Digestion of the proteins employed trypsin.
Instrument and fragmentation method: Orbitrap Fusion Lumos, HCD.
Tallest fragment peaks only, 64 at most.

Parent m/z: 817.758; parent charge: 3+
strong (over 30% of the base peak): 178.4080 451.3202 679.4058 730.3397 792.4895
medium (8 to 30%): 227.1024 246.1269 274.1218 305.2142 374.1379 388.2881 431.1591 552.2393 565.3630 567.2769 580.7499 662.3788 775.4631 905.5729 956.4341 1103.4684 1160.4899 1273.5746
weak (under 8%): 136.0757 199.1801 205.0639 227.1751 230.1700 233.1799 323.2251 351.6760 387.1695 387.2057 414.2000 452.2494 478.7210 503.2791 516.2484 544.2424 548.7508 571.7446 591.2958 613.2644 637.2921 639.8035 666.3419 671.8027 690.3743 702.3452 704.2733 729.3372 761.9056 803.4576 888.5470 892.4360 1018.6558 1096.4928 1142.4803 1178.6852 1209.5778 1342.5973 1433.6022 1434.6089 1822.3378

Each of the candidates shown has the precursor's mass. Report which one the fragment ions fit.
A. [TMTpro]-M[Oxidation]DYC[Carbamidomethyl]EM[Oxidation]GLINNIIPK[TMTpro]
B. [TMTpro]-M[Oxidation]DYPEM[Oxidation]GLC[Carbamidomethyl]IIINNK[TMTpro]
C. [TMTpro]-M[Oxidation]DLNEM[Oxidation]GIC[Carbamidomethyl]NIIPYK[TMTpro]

Option B, [TMTpro]-M[Oxidation]DYPEM[Oxidation]GLC[Carbamidomethyl]IIINNK[TMTpro].

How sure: very high
Annotated peaks: y1 = 451.32; y2 = 565.36; y3 = 679.41; y4 = 792.49; y5 = 905.57; y6 = 1018.66; y7 = 1178.69; b1 = 452.25; b2 = 567.28; b3 = 730.34; b5 = 956.43; b6 = 1103.47; b7 = 1160.49; b8 = 1273.57; b9 = 1433.60; y3-NH3 = 662.38; y4-NH3 = 775.46; y5-NH3 = 888.55; b2-CH4SO = 503.28; b3-CH4SO = 666.34; b5-CH4SO = 892.44; b7-CH4SO = 1096.49; b7-H2O = 1142.48; b8-CH4SO = 1209.58; a3 = 702.35; int. II-CO = 199.18; int. M[Oxidation]G = 205.06; int. PE = 227.10; int. II = 227.18; int. LC[Carbamidomethyl]-CO = 246.13; int. LC[Carbamidomethyl] = 274.12; int. PEM[Oxidation] = 374.14; int. LC[Carbamidomethyl]I = 387.21; int. PEM[Oxidation]G = 431.16; int. PEM[Oxidation]GL = 544.24; int. PEM[Oxidation]GLC[Carbamidomethyl] = 704.27; imm. Y = 136.08; tag ion = 305.21; b9 iso1 = 1434.61